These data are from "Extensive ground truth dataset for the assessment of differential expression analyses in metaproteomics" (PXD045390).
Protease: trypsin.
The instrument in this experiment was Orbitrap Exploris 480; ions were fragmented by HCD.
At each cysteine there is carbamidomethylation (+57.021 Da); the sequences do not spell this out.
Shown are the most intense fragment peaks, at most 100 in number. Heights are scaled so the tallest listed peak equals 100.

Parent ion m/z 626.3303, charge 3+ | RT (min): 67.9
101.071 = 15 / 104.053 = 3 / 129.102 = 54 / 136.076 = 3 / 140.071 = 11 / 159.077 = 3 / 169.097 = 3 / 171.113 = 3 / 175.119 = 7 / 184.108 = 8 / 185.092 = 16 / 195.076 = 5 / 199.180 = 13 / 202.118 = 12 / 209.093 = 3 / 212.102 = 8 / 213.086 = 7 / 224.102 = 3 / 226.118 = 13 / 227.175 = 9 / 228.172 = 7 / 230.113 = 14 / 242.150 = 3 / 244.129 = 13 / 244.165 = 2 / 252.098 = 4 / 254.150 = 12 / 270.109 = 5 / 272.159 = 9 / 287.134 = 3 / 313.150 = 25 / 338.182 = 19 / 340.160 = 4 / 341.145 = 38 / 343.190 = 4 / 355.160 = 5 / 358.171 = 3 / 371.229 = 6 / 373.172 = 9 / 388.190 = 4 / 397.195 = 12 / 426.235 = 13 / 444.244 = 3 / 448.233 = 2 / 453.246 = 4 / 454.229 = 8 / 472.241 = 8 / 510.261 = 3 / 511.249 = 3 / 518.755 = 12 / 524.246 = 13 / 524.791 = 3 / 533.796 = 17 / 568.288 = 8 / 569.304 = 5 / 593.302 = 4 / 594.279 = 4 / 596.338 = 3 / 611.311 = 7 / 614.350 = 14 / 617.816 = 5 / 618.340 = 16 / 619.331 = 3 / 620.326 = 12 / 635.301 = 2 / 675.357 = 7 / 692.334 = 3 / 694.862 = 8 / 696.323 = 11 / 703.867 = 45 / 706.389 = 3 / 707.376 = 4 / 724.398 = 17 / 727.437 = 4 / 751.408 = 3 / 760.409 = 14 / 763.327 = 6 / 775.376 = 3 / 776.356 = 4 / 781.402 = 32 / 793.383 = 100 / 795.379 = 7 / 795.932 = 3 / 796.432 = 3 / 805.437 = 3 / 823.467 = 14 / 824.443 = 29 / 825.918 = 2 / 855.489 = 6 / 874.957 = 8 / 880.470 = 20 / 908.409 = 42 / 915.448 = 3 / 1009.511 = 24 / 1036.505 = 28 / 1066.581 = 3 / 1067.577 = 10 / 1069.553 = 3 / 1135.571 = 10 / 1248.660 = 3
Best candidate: QTGAIGTLVKDPATGEYR
Estimated probability: 99%
Alternatives: none
Mods: none | Elemental formula: C81H133N23O28 | Calculated monoisotopic mass: 1875.9690 Da | Precursor error: +0.0 ppm | Share of listed intensity explained: 66% | Bonds covered: 16 of 17
Annotation: 101.07 = a1 | 136.08 = Y immonium | 159.08 = internal-TG | 169.10 = internal-PA | 171.11 = internal-IG | 175.12 = y1 | 202.12 = a2 | 212.10 = b2-H2O | 213.09 = b2-NH3 | 228.17 = internal-VK | 230.11 = b2 | 242.15 = internal-GAI | 254.15 = internal-IGT-H2O | 270.11 = b3-NH3 | 272.16 = internal-IGT | 287.13 = b3 | 313.15 = y5++ | 338.18 = y2 | 340.16 = b4-H2O | 341.15 = b4-NH3 | 358.17 = b4 | 371.23 = internal-GTLV | 388.19 = y7-H2O++ | 397.20 = y7++ | 453.25 = b5-H2O | 454.23 = b5-NH3 | 510.26 = b6-H2O | 511.25 = b6-NH3 | 518.76 = y9++ | 524.25 = y4 | 533.80 = b11-H2O++ | 568.29 = y10++ | 611.31 = b7-H2O | 618.34 = b13-NH3++ | 620.33 = p-H2O+++ | 675.36 = y12++ | 694.86 = y13-H2O++ | 696.32 = y6 | 703.87 = y13++ | 724.40 = b8-H2O | 751.41 = y14-H2O++ | 760.41 = y14++ | 775.38 = y7-H2O | 776.36 = y7-NH3 | 793.38 = y7 | 795.93 = y15++ | 796.43 = y15++ 13C | 823.47 = b9-H2O | 824.44 = y16++ | 874.96 = y17++ | 908.41 = y8 | 1036.51 = y9 | 1066.58 = b11-H2O | 1067.58 = b11-NH3 | 1135.57 = y10 | 1248.66 = y11
Likely co-fragmented peptide: DKEVYGICLR/2 at m/z 626.82, with 244.13 = b2 | 373.17 = b3 | 448.23 = y3 | 472.24 = b4 | 635.30 = b5 | 781.40 = y6 | 880.47 = y7 | 1009.51 = y8